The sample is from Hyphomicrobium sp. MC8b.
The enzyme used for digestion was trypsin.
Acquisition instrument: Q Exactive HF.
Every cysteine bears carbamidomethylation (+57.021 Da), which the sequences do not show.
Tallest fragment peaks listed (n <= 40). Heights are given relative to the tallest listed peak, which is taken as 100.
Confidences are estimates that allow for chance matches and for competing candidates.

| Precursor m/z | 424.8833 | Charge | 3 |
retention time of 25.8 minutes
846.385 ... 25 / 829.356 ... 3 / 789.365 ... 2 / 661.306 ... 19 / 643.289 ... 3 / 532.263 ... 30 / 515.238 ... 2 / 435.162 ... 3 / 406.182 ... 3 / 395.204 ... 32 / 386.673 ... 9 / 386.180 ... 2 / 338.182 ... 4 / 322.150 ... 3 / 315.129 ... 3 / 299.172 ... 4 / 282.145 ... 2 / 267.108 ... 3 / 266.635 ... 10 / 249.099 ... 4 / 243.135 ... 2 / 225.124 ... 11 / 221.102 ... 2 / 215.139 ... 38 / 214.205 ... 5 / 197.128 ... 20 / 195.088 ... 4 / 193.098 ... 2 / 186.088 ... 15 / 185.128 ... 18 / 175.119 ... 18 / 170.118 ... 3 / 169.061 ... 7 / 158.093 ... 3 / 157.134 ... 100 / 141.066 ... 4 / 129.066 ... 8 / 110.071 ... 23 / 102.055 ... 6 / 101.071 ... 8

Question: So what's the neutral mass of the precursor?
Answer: The neutral mass is 1271.628 Da, from (m/z − 1.00728) × 3.

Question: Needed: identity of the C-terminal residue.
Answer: Arginine, symbol R.

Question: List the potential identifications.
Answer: ALELGQEHGYR (prob. 99%)

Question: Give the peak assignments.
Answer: imm(Q) (101.071); imm(E) (102.055); imm(H) (110.071); a2 (157.134); y1-NH3 (158.093); y1 (175.119); b2 (185.128); int GQ (186.088); int HG (195.088); int LE-CO (215.139); int LE-H2O (225.124); int LE (243.135); int EH-H2O (249.099); y4²⁺ (266.635); int EH (267.108); int LGQ (299.172); int GQE (315.129); y5-H2O²⁺ (322.150); y2 (338.182); y6-H2O²⁺ (386.180); y6-NH3²⁺ (386.673); y3 (395.204); y4-NH3 (515.238); y4 (532.263); y5-H2O (643.289); y5 (661.306); y6 (789.365); y7-NH3 (829.356); y7 (846.385)

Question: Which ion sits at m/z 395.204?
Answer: Peak m/z 395.204 -> y3: the last 3 residues (GYR), charge 1+.

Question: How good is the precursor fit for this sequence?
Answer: The theoretical value, m/z 424.8826, yields a relative error of +1.7 ppm.